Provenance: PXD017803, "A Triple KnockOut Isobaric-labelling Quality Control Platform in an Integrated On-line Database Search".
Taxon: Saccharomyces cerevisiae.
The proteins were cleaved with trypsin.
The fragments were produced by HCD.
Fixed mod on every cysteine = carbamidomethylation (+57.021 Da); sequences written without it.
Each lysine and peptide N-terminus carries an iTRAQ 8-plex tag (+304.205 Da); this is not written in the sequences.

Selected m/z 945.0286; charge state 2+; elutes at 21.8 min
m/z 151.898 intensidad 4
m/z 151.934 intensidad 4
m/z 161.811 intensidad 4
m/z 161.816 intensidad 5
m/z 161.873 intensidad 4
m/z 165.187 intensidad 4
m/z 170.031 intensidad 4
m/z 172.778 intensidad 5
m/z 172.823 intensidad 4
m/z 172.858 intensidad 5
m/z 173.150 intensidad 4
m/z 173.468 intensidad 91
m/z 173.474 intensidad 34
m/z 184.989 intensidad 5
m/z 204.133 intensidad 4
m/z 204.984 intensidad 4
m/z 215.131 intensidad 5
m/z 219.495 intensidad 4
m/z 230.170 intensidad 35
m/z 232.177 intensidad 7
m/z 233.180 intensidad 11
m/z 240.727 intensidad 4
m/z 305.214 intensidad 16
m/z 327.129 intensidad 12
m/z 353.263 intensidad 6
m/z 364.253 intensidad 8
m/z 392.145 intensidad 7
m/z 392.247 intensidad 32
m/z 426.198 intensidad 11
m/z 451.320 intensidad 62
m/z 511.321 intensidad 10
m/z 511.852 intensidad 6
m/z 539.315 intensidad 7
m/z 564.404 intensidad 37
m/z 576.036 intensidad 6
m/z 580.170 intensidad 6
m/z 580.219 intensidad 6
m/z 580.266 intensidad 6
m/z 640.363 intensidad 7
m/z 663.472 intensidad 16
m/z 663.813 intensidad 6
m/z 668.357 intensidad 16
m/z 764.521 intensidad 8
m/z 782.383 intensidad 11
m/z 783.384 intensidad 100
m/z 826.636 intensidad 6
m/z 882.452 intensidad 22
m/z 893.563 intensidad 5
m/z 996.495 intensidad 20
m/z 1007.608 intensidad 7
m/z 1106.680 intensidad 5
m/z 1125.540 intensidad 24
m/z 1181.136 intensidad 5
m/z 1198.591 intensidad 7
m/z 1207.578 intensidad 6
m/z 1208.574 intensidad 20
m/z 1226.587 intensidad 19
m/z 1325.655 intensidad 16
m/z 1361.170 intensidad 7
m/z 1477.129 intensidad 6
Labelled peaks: y1+ 451.320; y2+ 564.404; y3+ 663.472; y4+ 764.521; y5+ 893.563; y6+ 1007.608; y7+ 1106.680; b1+ 392.247; b2+ 539.315; b3+ 668.357; b4+ 783.384; b5+ 882.452; b6+ 996.495; b7+ 1125.540; b8+ 1226.587; b9+ 1325.655; b8-H2O+ 1208.574; a1+ 364.253; a2+ 511.321; a3+ 640.363; a8+ 1198.591; int(FED) 392.145; whole tag 305.214
Interpretation: SFEDVNETVIK (99%)
Mods: only the fixed ones | Formula: C70[13C]14H137N19[15N]2O27 | Precursor mass error: +1.2 ppm | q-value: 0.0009 | Protein: ADP-ribosylation factor GTPase-activating protein GCS1 (GCS1, P35197) | Protein positions: 260-270 | Observed mass: 1888.043 Da